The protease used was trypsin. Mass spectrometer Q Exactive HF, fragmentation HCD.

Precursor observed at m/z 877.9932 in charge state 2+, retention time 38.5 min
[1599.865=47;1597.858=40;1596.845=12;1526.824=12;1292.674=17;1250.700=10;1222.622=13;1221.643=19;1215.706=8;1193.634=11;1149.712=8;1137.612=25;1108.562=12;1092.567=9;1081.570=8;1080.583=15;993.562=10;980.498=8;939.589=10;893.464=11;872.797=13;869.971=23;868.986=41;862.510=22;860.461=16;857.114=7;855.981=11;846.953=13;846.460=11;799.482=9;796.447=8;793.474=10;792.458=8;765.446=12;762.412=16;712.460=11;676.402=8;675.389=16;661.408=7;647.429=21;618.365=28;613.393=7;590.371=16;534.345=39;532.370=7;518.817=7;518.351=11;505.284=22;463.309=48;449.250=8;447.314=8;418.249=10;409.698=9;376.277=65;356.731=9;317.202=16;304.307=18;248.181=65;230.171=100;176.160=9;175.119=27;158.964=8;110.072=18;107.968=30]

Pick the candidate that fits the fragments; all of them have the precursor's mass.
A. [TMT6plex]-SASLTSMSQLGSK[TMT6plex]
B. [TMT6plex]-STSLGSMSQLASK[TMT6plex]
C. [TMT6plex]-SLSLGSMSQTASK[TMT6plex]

Which one? B, [TMT6plex]-STSLGSMSQLASK[TMT6plex]. Matched b and y ions: 4 for A, 20 for B and 6 for C.

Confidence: near certain
Matched peaks:
ion	m/z
tag ion	230.171
b1	317.202
y1	376.277
b2	418.249
y2	463.309
b3	505.284
y3	534.345
a4	590.371
b4	618.365
y4	647.429
b5	675.389
b6	762.412
y6	862.510
precursor-H2O++	868.986
b7	893.464
b8	980.498
y7	993.562
y8	1080.583
b9	1108.562
y9	1137.612
a10	1193.634
b10	1221.643
y10	1250.700
b11	1292.674